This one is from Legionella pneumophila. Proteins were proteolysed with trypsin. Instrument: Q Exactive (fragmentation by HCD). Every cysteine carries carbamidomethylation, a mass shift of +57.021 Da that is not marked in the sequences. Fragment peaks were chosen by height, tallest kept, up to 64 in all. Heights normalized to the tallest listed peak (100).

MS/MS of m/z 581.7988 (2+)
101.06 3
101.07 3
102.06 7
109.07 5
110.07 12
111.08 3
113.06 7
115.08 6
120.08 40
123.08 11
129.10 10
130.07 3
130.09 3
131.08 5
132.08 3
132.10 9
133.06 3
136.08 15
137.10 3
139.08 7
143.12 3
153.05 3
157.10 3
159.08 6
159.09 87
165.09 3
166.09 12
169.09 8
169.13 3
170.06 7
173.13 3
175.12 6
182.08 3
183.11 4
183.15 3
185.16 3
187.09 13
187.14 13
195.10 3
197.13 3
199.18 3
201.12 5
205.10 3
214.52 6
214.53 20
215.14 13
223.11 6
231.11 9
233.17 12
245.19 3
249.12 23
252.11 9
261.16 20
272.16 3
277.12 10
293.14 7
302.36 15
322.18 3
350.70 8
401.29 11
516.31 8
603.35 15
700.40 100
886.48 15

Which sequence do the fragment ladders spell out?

The neutral mass of the precursor (m/z 581.7988, 2+) is 1161.583 Da.

Beginning at water plus a proton (19.018), read the y ions from the C-terminus:
y1 175.12: +156.10 = R
y3 401.29: +226.17 = perhaps L/I + L/I
y4 516.31: +115.02 = D
y5 603.35: +87.04 = S
y6 700.40: +97.05 = P
y7 886.48: +186.08 = W
Step from the final y ion to the whole peptide (MH+): 276.11 = a gap that fits E + F (order open)

From these steps alone: [276.11 Da]WPSD[226.17 Da]R.

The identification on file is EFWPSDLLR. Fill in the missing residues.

- EF: calculated 276.111, observed 276.11
- LL: calculated 226.168, observed 226.17
Peptide mass: 1161.582 Da (calculated).

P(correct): 99%
Peak labels: 700.40 = y6, 159.09 = imm W, 120.08 = imm F, 249.12 = a2, 886.48 = y7, 603.35 = y5, 401.29 = y3, 277.12 = b2, 350.70 = y6 2+, 516.31 = y4, 102.06 = a1, 175.12 = y1